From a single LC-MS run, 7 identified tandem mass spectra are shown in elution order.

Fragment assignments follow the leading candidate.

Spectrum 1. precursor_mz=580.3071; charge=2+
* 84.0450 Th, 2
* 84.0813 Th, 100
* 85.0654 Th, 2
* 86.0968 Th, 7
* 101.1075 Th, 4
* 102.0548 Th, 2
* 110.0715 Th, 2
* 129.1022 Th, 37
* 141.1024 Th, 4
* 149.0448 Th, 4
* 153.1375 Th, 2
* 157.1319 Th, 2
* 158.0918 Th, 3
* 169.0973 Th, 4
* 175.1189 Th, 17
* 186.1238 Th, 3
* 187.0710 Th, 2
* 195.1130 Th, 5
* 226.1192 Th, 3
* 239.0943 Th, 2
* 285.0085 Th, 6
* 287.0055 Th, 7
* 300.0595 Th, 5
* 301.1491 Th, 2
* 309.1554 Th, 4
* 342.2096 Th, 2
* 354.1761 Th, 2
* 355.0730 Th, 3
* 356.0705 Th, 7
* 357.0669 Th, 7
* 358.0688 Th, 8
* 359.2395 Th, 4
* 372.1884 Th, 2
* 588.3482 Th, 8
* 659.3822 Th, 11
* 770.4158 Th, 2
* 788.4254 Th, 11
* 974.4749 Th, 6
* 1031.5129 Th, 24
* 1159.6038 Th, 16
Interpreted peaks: 175.1189: y1 +R | 359.2395: y3 +AI | 588.3482: y5 +TQ | 659.3822: y6 +A | 788.4254: y7 +E | 1031.5129: y10 +GGE | 186.1238: b2 +KG | 372.1884: b4 +GE | 158.0918: y1-NH3 | 342.2096: y3-NH3 | 770.4158: y7-H2O | 169.0973: b2-NH3 | 226.1192: b3-NH3 | 354.1761: b4-H2O | 101.1075: a1 | 1159.6038: parent | 301.1491: internal-ATQ | 84.0450: imm(E-H2O) | 84.0813: imm(K-NH3) | 86.0968: imm(L/I) | 102.0548: imm(E)
Best match: KGGEEATQAIR 99%
Modified residues: none
Order not fixed by the main ion series: G3-E4, T7-Q8, A9-I10

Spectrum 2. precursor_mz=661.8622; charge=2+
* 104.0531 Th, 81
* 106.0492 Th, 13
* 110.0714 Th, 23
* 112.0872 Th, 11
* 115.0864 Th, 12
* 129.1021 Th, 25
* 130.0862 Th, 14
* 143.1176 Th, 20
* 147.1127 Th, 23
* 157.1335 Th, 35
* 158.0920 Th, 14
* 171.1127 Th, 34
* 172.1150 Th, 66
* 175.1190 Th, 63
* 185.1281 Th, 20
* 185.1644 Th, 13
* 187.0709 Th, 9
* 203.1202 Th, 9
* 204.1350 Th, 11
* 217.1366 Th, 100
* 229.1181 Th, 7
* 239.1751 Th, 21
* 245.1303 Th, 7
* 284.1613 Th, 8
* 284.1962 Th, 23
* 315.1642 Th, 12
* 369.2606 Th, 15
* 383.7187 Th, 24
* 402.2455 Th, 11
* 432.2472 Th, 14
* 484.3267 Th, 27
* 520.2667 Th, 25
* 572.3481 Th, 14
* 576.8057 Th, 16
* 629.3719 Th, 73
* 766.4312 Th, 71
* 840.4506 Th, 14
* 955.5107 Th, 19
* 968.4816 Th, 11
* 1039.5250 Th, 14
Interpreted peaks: 175.1190: y1 +R | 402.2455: y3 +NL | 572.3481: y5 +GI | 629.3719: y6 +G | 766.4312: y7 +H | 383.7187: y7²⁺ | 968.4816: y9 +SD | 1039.5250: y10 +A | 520.2667: y10²⁺ | 576.8057: y11²⁺ +I | 171.1127: b2 +VA | 284.1962: b3 +I | 158.0920: y1-NH3 | 143.1176: a2 | 157.1335: internal-AI-CO | 185.1281: internal-AI | 110.0714: imm(H) | 112.0872: imm(R-NH3)
Best match: VAIASDHGGINLR 99%
Modified residues: none
Protein match: Ribose 5-phosphate isomerase B (rpiB, A0A0B6AM41)
Order not fixed by the main ion series: V1-A2, S5-D6, G9-I10, N11-L12

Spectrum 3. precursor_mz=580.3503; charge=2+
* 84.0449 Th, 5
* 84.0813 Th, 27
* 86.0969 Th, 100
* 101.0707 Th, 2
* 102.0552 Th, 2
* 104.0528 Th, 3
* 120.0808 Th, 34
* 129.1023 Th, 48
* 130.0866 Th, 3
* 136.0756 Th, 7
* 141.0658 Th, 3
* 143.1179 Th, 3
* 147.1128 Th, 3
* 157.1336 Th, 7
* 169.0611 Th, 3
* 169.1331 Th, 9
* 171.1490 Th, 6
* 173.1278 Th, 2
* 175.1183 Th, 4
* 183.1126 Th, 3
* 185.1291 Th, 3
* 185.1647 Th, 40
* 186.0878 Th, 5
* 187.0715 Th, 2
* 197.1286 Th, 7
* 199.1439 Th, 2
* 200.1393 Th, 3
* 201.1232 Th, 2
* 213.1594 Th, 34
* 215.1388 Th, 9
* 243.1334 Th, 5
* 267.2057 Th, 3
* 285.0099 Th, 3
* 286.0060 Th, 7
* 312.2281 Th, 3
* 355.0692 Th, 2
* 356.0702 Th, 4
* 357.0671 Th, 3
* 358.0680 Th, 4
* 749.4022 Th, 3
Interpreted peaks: 147.1128: y1 +K | 749.4022: y7 | 213.1594: b2 +VL | 312.2281: b3 +V | 129.1023: y1-H2O | 130.0866: y1-NH3 | 185.1647: a2 | 171.1490: internal-VV-CO | 173.1278: internal-VT-CO | 183.1126: internal-VT-H2O | 197.1286: internal-TL-H2O | 199.1439: internal-VV | 201.1232: internal-VT | 215.1388: internal-TL | 84.0449: imm(E-H2O) | 84.0813: imm(K-NH3) | 86.0969: imm(L/I) | 102.0552: imm(E)
Best match: VLVVTAETLSK 90%
Modified residues: none
Protein match: Beta-ketoacyl-[acyl-carrier-protein] synthase III (fabH, A0A0B6AX48)
Order not fixed by the main ion series: V1-L2, T5-S10

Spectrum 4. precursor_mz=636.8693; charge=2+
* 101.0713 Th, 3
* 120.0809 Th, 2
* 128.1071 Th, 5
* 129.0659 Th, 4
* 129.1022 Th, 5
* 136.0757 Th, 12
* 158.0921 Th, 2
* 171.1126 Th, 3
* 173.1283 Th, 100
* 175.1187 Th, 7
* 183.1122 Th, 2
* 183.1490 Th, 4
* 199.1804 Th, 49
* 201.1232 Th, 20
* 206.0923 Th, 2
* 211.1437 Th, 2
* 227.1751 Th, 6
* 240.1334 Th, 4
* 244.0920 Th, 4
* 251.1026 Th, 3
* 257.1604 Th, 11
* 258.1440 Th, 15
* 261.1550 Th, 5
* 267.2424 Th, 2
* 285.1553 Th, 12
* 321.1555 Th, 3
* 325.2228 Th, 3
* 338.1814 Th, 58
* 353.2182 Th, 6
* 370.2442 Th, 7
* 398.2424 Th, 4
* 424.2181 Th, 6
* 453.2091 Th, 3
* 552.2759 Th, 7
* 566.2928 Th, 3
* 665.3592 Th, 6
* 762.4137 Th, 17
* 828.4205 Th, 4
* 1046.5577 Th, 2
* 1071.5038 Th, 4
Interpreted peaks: 261.1550: y3 +GGK | 424.2181: y4 +Y | 552.2759: y6 +GA | 665.3592: y7 +I | 762.4137: y8 +P | 1046.5577: y12 | 227.1751: b2 +II | 398.2424: b5 +GGG | 129.1022: y1-H2O | 199.1804: a2 | 370.2442: a5 | 285.1553: internal-IGGG | 136.0757: imm(Y)
Best match: IIGGGLPIGAYGGK 99%
Modified residues: none
Protein match: Glutamate-1-semialdehyde 2,1-aminomutase (hemL, A0A0B6ART6)
Order not fixed by the main ion series: G9-A10, G12-K14
Probable second peptide in the scan: SLGADYVIDYR, charge 2, m/z 636.32; its peaks: 175.1187: y1 | 201.1232: b2 | 258.1440: b3 | 338.1814: y2 | 453.2091: y3 | 566.2928: y4 | 828.4205: y6 | 1071.5038: y9

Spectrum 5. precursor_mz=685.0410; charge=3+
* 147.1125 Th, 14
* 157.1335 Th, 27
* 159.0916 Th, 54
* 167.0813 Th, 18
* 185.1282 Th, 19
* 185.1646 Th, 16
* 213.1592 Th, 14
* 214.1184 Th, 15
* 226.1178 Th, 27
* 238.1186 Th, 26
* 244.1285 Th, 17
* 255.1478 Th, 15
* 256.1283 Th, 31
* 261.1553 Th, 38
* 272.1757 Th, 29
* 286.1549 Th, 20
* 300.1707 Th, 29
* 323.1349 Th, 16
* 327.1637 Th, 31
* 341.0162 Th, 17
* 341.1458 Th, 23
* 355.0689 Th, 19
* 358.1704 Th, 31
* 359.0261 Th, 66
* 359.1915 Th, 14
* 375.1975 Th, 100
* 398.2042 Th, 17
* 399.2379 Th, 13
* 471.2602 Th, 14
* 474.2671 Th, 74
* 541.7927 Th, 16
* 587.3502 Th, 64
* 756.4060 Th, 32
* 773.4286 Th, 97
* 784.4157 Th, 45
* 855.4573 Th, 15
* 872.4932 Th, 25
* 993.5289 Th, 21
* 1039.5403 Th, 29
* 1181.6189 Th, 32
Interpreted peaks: 147.1125: y1 +K | 261.1553: y2 +N | 375.1975: y3 +N | 474.2671: y4 +V | 587.3502: y5 +L | 773.4286: y6 +W | 872.4932: y7 +V | 185.1282: b2 +LA | 784.4157: b7 | 1039.5403: b10 +PSA | 1181.6189: b12 +AA | 244.1285: y2-NH3 | 358.1704: y3-NH3 | 756.4060: y6-NH3 | 157.1335: a2 | 185.1646: internal-LV-CO | 213.1592: internal-LV | 214.1184: internal-VN | 238.1186: internal-PSA-H2O | 256.1283: internal-PSA | 272.1757: internal-WL-CO | 286.1549: internal-VW | 300.1707: internal-WL | 327.1637: internal-PSAA | 398.2042: internal-PSAAA | 399.2379: internal-VWL | 159.0916: imm(W)
Best match: LAENKEVPSAAAVWLVNNK 99%
Modified residues: none
Protein match: Periplasmic binding family protein (BG04_5945, A0A0B6AHP9)
Order not fixed by the main ion series: L1-A2, E3-V7, P8-A10

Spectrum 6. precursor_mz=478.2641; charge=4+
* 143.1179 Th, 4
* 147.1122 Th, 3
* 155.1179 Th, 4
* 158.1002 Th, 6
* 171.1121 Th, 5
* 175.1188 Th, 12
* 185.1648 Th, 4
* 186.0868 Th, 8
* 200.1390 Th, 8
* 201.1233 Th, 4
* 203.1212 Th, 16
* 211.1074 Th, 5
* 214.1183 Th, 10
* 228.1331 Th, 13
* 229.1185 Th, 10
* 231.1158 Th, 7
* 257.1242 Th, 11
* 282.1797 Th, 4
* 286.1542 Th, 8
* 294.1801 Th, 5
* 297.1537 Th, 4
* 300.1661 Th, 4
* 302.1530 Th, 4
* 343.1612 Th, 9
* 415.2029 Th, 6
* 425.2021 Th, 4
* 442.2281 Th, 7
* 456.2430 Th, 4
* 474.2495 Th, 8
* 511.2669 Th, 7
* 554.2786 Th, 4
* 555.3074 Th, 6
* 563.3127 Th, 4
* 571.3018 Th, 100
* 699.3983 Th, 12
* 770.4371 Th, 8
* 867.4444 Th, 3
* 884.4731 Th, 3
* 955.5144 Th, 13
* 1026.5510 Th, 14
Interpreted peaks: 175.1188: y1 +R | 474.2495: y4 +PVC | 571.3018: y5 +P | 286.1542: y5²⁺ | 699.3983: y6 +K | 770.4371: y7 +A | 884.4731: y8 +N | 563.3127: y11²⁺ +VAA | 214.1183: b2 +VN | 442.2281: b4 +LD | 555.3074: b5 +L | 1026.5510: b10 | 229.1185: y4-NH3²⁺ | 554.2786: y5-NH3 | 867.4444: y8-NH3 | 425.2021: b4-NH3 | 955.5144: parent²⁺ | 143.1179: internal-VA-CO | 171.1121: internal-VA | 186.0868: internal-AN | 200.1390: internal-AK | 203.1212: internal-VM-CO | 228.1331: internal-NL | 231.1158: internal-VM | 257.1242: internal-AAN | 294.1801: internal-PPV | 302.1530: internal-MVA | 343.1612: internal-NLD | 456.2430: internal-NLDL
Best match: VNLDLVMVAANAKPPVCR 99%
Modified residues: none
Protein match: Translation initiation factor IF-3 (infC, A0A0B6AFQ7)
Order not fixed by the main ion series: V1-N2, L3-D4, V6-M7, V8-A10, P15-C17

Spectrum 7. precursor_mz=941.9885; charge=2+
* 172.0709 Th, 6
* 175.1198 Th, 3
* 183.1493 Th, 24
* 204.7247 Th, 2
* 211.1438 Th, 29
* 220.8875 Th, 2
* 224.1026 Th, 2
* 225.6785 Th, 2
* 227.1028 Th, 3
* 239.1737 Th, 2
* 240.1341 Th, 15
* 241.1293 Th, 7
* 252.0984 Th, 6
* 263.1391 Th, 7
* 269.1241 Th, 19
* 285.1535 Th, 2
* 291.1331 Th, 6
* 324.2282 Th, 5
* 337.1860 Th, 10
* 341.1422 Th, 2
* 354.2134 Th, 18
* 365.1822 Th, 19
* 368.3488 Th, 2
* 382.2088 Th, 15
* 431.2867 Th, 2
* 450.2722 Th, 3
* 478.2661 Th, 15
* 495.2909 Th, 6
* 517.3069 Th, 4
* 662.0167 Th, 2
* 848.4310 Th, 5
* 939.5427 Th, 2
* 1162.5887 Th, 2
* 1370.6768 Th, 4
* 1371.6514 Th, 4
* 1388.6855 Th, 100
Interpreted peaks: 175.1198: y1 +R | 517.3069: y4 +QLT | 848.4310: y7 +AME | 1162.5887: y10 +NSL | 1388.6855: y12 +PE | 172.0709: b2 +GN | 269.1241: b3 +P | 382.2088: b4 +L | 495.2909: b5 +I | 1370.6768: y12-H2O | 1371.6514: y12-NH3 | 252.0984: b3-NH3 | 365.1822: b4-NH3 | 478.2661: b5-NH3 | 241.1293: a3 | 354.2134: a4 | 183.1493: internal-PL-CO | 211.1438: internal-PL | 227.1028: internal-PE | 324.2282: internal-PLI
Best match: GNPLIPENSLAMEQLTR 98%
Modified residues: none
Protein match: Nucleoside recognition family protein (BG04_421, A0A0B6AUB3)
Order not fixed by the main ion series: G1-N2, P6-E7, N8-L10, A11-E13, Q14-T16

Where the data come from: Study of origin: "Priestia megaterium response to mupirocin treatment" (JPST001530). Organism: Priestia megaterium NBRC 15308 = ATCC 14581. Conditions of this sample: strain: NBRC 15308 (ATCC 14581). Proteins were proteolysed with trypsin. The instrument was Q Exactive.